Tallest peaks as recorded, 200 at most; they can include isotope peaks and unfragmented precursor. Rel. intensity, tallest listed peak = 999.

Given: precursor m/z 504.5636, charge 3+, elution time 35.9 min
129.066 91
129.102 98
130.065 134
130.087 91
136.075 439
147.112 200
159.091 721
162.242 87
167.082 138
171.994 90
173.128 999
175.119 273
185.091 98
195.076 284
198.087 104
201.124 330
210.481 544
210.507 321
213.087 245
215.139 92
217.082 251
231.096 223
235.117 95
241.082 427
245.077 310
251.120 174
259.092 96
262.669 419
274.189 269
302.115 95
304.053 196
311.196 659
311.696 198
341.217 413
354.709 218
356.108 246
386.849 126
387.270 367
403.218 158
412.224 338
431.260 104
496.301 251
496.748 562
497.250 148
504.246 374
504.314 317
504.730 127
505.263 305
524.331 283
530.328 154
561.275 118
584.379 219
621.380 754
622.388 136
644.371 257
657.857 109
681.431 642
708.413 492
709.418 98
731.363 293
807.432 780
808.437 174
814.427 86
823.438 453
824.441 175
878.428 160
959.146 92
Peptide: EEDEWDSPHIVR - almost certain, 99%
Modifications: none; Formula: C65H94N18O24; Theoretical neutral mass: 1510.6688 Da; Error: +0.1 ppm; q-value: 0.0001
Matched peaks: Imm-W (159.091), int. SP-H2O (167.082), y1+ (175.119), int. SP (185.091), int. ED-CO (217.082), a2+ (231.096), int. PH (235.117), b2-H2O+ (241.082), int. ED (245.077), b2+ (259.092), y4++ (262.669), y2+ (274.189), int. WD (302.115), y5++ (311.196), y5++ 13C (311.696), y6++ (354.709), b3-H2O+ (356.108), y3+ (387.270), y7-H2O++ (403.218), y7++ (412.224), y8-NH3++ (496.748), y8-NH3++ 13C (497.250), y4+ (524.331), y9-NH3++ (561.275), y5+ (621.380), y5+ 13C (622.388), y6+ (708.413), y6+ 13C (709.418), y7+ (823.438), y7+ 13C (824.441)

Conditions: The proteins were cleaved with trypsin. Which instrument? Q Exactive HF.